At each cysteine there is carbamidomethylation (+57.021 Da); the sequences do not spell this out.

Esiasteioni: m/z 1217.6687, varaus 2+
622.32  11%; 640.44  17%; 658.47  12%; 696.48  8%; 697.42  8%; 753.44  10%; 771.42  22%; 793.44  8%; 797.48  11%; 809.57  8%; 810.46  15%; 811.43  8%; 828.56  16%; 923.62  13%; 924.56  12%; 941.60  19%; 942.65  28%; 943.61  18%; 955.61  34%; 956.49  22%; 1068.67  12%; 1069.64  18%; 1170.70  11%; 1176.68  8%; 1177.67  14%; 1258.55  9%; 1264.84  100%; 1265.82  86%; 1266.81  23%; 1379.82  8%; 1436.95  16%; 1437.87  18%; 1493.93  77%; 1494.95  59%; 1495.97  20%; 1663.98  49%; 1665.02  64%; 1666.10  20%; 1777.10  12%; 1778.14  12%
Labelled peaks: 696.48 is y6; 797.48 is y7; 955.61 is y9; 1068.67 is y10; 1264.84 is y12; 1379.82 is y13; 1436.95 is y14; 1493.93 is y15; 1663.98 is y17; 1777.10 is y18; 658.47 is b7; 771.42 is b8; 828.56 is b9; 941.60 is b10; 1170.70 is b13; 640.44 is b7-H2O; 753.44 is b8-H2O; 810.46 is b9-H2O; 923.62 is b10-H2O; 811.43 is b9-H2O isotope; 956.49 is y9 isotope; 1265.82 is y12 isotope; 1494.95 is y15 isotope; 1778.14 is y18 isotope
Top candidate: DLGISTAIGIGGDPVIGTTHIDALK - high, 99%
Molecular formula: C107H180N28O36
Theoretical neutral mass: 2433.3115 Da
Precursor mass error: +4.7 ppm
Backbone bonds with an ion: 11 of 24
Source protein: Succinate--CoA ligase [ADP-forming] subunit alpha (sucD, U1EX27)
Location: 173-197

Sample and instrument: Organism: Cutibacterium granulosum DSM 20700. Protease for the digest: trypsin. MS2 spectra: CID, acquired on Orbitrap Fusion Lumos. MS2 resolution: low (0.5 m/z tolerance).